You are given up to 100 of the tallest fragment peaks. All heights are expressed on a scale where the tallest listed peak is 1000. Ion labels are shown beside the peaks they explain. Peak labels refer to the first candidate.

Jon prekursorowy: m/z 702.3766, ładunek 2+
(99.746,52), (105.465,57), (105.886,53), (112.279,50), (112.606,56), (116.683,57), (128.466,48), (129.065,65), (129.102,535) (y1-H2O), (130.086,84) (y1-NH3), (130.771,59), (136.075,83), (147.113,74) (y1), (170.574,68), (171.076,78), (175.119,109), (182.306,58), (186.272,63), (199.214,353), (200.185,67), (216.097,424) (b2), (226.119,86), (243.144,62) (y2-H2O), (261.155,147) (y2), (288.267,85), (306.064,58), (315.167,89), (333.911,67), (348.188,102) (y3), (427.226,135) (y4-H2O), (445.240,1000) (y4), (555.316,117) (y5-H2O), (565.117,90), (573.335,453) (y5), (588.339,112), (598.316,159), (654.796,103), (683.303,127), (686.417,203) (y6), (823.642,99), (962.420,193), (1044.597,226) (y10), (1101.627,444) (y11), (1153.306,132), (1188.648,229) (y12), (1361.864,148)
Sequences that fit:
1) TNSGSGTLIKPSNK - very high
Mods: none
Formula: C58H102N18O22
Theoretical neutral mass: 1402.7416 Da
Error: -2.1 ppm
Backbone bonds with an ion: 9 of 13

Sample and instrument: Sample from Schistosoma mansoni. Conditions of this sample: material: esophageal fragment of adult worm; time: adult, 45 days after mouse infection. Enzymatic digestion was performed using trypsin. Instrument | Q Exactive HF.